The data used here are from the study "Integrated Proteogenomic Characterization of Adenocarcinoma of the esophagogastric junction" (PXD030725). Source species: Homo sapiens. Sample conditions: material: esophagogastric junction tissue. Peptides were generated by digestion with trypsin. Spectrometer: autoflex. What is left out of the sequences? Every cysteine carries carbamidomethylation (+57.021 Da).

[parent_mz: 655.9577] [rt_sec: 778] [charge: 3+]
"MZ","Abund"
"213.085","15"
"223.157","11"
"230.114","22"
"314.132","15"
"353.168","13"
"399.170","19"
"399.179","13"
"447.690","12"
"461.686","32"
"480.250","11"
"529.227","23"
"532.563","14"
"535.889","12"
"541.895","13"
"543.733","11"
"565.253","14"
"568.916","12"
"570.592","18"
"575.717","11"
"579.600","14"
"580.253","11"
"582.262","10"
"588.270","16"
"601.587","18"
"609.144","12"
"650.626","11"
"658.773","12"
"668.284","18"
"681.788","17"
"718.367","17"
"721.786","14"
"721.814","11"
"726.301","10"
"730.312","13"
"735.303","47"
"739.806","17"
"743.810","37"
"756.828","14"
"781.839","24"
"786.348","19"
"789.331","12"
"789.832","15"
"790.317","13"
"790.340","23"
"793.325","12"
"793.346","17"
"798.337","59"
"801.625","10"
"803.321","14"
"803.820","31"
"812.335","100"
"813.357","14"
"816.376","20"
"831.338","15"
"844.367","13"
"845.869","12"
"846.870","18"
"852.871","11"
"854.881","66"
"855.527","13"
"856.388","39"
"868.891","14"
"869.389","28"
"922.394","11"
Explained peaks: y2-NH3 (213.085), y2 (230.114), b3 (399.179), b7++ (461.686), y4 (480.250), y6 (718.367), b11-NH3++ (735.303), b11++ (743.810), b6 (793.346), b12-H2O++ (803.321), b12-NH3++ (803.820), b12++ (812.335), y13-NH3++ (844.367), y13++ (852.871), b13++ (868.891), b13++ 13C (869.389), b7 (922.394)
What it could be:
- FNHEQHEYYHTHIPN (confidence 98%)
Elemental formula: C89H116N26O26
Theoretical neutral mass: 1964.8554 Da
Precursor mass error: -2.1 ppm
Explained intensity: 35%
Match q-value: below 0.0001
From protein: Formin-binding protein 1 (FNBP1, Q96RU3)
Position in protein: 197-211
Taxon: Homo sapiens
Specificity: one end was not made by the enzyme